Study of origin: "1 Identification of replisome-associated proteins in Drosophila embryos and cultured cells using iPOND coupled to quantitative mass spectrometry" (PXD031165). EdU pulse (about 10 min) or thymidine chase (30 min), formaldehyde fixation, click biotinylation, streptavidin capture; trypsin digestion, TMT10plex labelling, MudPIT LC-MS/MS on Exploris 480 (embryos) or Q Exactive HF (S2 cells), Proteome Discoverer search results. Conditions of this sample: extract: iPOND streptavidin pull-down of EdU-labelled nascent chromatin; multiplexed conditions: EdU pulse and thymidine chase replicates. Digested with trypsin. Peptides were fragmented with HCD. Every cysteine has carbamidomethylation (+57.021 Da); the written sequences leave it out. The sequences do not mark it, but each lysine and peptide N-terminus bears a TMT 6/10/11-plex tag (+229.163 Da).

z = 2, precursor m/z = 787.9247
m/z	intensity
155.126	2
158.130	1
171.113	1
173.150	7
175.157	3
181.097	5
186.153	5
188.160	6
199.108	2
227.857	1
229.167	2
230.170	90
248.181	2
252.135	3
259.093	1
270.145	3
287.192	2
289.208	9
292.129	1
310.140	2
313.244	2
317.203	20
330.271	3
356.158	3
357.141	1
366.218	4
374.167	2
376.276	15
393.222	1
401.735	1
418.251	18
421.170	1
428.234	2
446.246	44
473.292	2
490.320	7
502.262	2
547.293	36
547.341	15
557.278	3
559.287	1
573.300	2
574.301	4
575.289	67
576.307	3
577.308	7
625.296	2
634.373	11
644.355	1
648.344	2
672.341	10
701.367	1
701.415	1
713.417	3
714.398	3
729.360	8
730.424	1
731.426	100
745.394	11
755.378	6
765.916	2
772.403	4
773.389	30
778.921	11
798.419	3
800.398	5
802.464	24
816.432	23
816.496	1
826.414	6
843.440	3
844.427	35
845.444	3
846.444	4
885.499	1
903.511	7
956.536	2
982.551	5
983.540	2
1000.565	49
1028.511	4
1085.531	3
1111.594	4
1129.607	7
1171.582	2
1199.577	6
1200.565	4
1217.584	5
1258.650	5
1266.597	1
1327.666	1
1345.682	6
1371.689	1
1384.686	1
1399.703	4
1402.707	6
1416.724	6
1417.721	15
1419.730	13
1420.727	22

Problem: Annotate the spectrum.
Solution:
376.276  y1
490.320  y2
547.341  y3
634.373  y4
731.426  y5
366.218  y5^2
802.464  y6
401.735  y6^2
903.511  y7
1000.565  y8
1129.607  y9
1258.650  y10
317.203  b1
446.246  b2
575.289  b3
672.341  b4
773.389  b5
844.427  b6
1028.511  b8
1085.531  b9
1199.577  b10
473.292  y2-NH3
713.417  y5-H2O
714.398  y5-NH3
393.222  y6-NH3^2
885.499  y7-H2O
982.551  y8-H2O
983.540  y8-NH3
1111.594  y9-H2O
428.234  b2-H2O
557.278  b3-H2O
755.378  b5-H2O
826.414  b6-H2O
289.208  a1
418.251  a2
547.293  a3
745.394  a5
816.432  a6
1171.582  a10
778.921  precursor-H2O^2
171.113  internal-PT-CO
181.097  internal-PT-H2O
199.108  internal-PT
252.135  internal-PTA-H2O
259.093  internal-EE
270.145  internal-PTA
356.158  internal-PSGN
230.170  cleaved tag

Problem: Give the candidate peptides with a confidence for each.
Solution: SEEPTAPSGNK [firm, 99%]

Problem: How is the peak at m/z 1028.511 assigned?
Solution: mz=1028.511; ion=b8; description=the first 8 residues (SEEPTAPS), charge 1+